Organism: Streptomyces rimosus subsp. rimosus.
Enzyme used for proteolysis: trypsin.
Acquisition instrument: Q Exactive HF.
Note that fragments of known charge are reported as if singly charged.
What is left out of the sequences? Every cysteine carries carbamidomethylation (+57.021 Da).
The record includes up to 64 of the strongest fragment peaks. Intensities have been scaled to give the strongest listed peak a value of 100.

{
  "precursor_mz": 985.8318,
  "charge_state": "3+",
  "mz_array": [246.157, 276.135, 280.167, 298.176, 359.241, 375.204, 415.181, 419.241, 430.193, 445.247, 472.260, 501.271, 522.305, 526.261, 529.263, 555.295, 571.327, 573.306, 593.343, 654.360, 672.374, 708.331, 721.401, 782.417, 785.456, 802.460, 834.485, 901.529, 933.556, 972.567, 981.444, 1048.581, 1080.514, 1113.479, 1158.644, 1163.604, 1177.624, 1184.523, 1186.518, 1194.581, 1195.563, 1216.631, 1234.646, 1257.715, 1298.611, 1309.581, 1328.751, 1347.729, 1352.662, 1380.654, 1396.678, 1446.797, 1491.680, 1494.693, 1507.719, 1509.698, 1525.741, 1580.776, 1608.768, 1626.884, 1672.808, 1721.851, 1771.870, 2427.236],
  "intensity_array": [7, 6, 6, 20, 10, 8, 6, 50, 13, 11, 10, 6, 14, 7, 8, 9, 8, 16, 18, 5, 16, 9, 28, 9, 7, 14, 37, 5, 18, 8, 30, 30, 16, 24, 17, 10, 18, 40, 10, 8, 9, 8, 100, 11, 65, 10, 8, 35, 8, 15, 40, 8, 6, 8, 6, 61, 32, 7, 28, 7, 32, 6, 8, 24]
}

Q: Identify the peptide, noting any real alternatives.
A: SLNDVPRPEEGWEVLGEDVLQAYLAR
Posterior probability: 0.99

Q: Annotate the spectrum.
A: y2 at 246.157; y3 at 359.241; internal LGED at 415.181; b4 at 430.193; a5 at 501.271; y4 at 522.305; b5 at 529.263; y5 at 593.343; y6 at 721.401; b7 at 782.417; y7 at 834.485; y8 at 933.556; y9 at 1048.581; y10 at 1177.624; b11 at 1194.581; y11-H2O at 1216.631; y11 at 1234.646; y12 at 1347.729; a12 at 1352.662; b12 at 1380.654; y13 at 1446.797; b13-H2O at 1491.680; b13 at 1509.698; a14 at 1580.776; b14 at 1608.768; b15 at 1721.851; y21 at 2427.236

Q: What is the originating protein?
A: Phosphomannomutase (SRIMR7_14780, A0ABY3Z1I0), residues 186 to 211.

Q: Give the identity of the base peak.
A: Peak m/z 1234.646 -> y11: the last 11 residues (GEDVLQAYLAR), charge 1+.

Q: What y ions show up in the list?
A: y2, y3, y4, y5, y6, y7, y8, y9, y10, y11, y12, y13 and y21.